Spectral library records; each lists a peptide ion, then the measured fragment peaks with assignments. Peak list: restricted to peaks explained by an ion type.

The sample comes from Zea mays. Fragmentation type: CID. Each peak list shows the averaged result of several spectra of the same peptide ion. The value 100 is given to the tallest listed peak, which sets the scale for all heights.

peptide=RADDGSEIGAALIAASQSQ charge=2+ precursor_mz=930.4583
449.190 = 57 [y4] / 458.192 = 36 [b4] / 502.216 = 36 [y5-H2O] /
578.774 = 19 [b12^2] / 591.264 = 100 [y6] / 635.309 = 56 [b13^2] /
670.839 = 25 [b14^2] / 706.355 = 41 [b15^2] / 731.281 = 26 [b7] /
817.427 = 23 [y8] / 844.381 = 38 [b8] / 857.412 = 45 [b18^2] /
857.914 = 55 [b18^2 iso1] / 921.447 = 34 [precursor-H2O^2] / 972.434 = 45 [b10] /
1016.511 = 27 [y11] / 1043.460 = 33 [b11] / 1156.539 = 22 [b12] /
1269.630 = 27 [b13]
Confidence: 99%

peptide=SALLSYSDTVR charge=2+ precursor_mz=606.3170
272.155 = 13 [b3] / 357.242 = 1 [a4] / 375.228 = 5 [y3] /
385.237 = 3 [b4] / 454.258 = 1 [b5-H2O] / 472.272 = 5 [b5] /
490.254 = 4 [y4] / 518.269 = 2 [y9-H2O^2] / 577.285 = 19 [y5] /
597.298 = 3 [precursor-H2O^2] / 723.327 = 2 [y6-NH3] / 740.346 = 34 [y6] /
809.366 = 5 [y7-H2O] / 810.360 = 3 [y7-NH3] / 827.377 = 100 [y7] /
922.450 = 4 [y8-H2O] / 940.461 = 46 [y8] / 1053.542 = 9 [y9]
Confidence: 99%